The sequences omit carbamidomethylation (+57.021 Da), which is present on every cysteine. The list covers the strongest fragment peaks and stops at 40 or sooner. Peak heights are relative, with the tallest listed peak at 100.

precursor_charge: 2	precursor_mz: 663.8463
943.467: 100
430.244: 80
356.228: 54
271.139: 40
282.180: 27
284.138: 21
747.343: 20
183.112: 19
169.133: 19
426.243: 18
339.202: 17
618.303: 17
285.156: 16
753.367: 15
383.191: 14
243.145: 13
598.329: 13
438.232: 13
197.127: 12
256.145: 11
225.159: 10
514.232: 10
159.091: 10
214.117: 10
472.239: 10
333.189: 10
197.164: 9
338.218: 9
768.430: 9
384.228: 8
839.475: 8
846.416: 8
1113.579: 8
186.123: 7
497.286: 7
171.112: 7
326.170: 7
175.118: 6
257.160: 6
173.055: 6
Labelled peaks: y2 at 333.189, y3 at 430.244, y5 at 618.303, y6 at 747.343, y7 at 846.416, y8 at 943.467, y8++ at 472.239, y10 at 1113.579, b3 at 214.117, b4 at 271.139, b5 at 384.228, a3 at 186.123, a4 at 243.145, a5 at 356.228, int. PV-CO at 169.133, int. GL at 171.112, int. PV at 197.127, int. PW-CO at 256.145, int. PW at 284.138, int. PVE at 326.170, int. PVEG at 383.191, int. PVEGM at 514.232, imm. W at 159.091
Shortlist:
1) GGVGLPVEGMPWK [99%]
PTMs: none
Chemical formula: C61H95N15O16S
Monoisotopic mass: 1325.6802 Da
Error: -1.6 ppm
Matched intensity: 70%
Cleavages seen: 8 of 12
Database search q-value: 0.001

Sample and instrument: Organism(s): Nitrospira marina Nb-295. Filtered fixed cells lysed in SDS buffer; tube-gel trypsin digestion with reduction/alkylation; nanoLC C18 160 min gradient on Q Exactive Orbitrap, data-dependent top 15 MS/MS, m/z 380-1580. Experimental condition: strain: Nb-295; material: cells. The protease here was trypsin. These spectra were measured on Q Exactive.